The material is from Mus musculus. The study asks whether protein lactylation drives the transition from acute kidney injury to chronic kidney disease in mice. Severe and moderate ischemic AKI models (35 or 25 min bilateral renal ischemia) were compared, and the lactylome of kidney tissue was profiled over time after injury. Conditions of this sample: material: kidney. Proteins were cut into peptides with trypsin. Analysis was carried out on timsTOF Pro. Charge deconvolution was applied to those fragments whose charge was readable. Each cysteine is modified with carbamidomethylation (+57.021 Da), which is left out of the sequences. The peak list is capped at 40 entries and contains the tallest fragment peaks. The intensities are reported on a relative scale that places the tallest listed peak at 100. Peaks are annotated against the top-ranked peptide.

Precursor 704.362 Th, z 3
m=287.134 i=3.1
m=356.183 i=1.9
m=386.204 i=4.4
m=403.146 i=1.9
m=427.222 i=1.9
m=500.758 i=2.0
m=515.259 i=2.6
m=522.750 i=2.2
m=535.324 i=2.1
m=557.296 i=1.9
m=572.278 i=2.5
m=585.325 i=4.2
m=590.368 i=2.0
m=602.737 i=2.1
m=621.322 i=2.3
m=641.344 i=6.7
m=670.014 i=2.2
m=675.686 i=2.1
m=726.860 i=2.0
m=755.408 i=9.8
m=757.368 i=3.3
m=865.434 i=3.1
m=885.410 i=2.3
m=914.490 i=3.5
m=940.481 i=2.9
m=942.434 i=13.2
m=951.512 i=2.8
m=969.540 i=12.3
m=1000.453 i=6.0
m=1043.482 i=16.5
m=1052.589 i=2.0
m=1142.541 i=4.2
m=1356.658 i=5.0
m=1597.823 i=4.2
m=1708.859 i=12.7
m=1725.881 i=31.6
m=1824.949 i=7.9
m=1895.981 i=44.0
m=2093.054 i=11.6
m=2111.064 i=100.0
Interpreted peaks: {"641.34": "y5", "885.41": "y7", "942.43": "y8", "1043.48": "y9", "1142.54": "y10", "1597.82": "y13", "1725.88": "y14", "1824.95": "y15", "1895.98": "y16", "287.13": "b3", "386.20": "b4", "755.41": "b7", "969.54": "b8", "585.33": "b10^2", "1708.86": "y14-NH3", "951.51": "b8-H2O", "726.86": "b13-H2O^2", "2111.06": "prec", "403.15": "int TGED"}
Potential peptides: {"SQAVQQLK(+86.04)VTGEDPYPHK": 0.90}
Modifications: hydroxyisobutyrylation on K8
Elemental formula: C93H147N25O31
Calculated mass: 2110.0695 Da
Intensity explained: 81%
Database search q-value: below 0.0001
Protein: Lysine--tRNA ligase (Kars1, Q99MN1)
Order taken from the database: S1-Q2, Q6-L7, E12-D13, P14-K18